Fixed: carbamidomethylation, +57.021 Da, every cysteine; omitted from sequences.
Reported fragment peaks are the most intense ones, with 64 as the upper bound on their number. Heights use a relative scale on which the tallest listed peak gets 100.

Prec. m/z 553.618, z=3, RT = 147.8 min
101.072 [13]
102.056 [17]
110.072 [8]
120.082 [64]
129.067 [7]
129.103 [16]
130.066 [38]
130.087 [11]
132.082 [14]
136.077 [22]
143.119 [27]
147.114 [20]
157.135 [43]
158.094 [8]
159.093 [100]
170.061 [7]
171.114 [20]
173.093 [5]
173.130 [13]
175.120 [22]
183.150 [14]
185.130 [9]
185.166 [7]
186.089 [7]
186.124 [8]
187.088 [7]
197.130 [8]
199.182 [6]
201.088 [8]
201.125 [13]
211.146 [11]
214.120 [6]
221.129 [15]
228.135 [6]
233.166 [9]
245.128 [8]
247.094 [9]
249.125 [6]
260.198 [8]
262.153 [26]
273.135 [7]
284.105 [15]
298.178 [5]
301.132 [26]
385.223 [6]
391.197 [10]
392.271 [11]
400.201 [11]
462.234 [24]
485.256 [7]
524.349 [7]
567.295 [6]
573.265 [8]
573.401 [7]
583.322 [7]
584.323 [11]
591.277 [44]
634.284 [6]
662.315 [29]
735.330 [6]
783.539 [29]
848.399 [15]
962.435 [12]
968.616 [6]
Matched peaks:
175.12  y1
262.15  y2
391.20  y3
462.23  y4
591.28  y5
662.32  y6
848.40  y7
962.44  y8
185.13  b2
485.26  b4
584.32  b5
158.09  y1-NH3
245.13  y2-NH3
573.27  y5-H2O
567.30  b5-NH3
157.14  a2
400.20  internal-WNV
102.06  imm(E)
159.09  imm(W)
Top candidate: AIWNVINWAEAESR
P(correct): 99%
PTMs: none
Elemental formula: C75H111N21O22
Theoretical neutral mass: 1657.8213 Da
Bonds covered: 11 of 13
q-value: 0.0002
Protein match: Superoxide dismutase (SOD3, A0A1D8PQH5)
Location: 190-203
Taxon: Candida albicans
Observed mass: 1657.832 Da
Order not fixed by the main ion series: A1-I2, W3-N4

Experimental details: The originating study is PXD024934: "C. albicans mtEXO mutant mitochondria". The biological source of the sample is Candida albicans. Proteins were digested with trypsin. MS2 spectra: HCD, acquired on LTQ Orbitrap Elite.